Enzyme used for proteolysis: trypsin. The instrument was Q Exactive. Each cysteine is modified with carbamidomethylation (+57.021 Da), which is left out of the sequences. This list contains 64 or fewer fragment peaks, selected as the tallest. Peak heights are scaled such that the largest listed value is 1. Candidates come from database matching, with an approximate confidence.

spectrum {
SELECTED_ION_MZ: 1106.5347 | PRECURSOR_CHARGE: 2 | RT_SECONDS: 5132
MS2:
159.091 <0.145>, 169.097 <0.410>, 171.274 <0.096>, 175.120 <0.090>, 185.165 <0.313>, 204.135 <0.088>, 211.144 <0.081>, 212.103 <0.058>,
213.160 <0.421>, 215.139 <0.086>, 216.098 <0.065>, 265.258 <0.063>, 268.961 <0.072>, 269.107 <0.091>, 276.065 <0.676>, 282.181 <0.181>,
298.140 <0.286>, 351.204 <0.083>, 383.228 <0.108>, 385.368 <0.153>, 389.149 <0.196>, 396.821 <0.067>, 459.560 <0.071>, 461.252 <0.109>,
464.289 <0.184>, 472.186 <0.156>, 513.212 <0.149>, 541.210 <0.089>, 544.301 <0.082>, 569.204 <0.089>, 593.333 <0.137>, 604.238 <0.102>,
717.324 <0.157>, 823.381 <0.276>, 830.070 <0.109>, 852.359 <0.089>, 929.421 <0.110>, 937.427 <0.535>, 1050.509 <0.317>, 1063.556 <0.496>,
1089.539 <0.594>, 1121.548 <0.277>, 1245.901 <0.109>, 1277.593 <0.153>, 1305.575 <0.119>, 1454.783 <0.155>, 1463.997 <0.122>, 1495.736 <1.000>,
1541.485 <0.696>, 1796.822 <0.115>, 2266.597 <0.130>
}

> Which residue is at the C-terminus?
The residue is lysine (K).

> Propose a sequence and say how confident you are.
- DCITNIGGFLALNDDELFGK | 99%

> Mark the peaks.
y2: 204.14
b2: 276.07
y3: 351.20
b3: 389.15
y4: 464.29
b4-H2O: 472.19
y5: 593.33
b5: 604.24
b6: 717.32
y7: 823.38
y8: 937.43
y9: 1050.51
y10: 1121.55
y14: 1495.74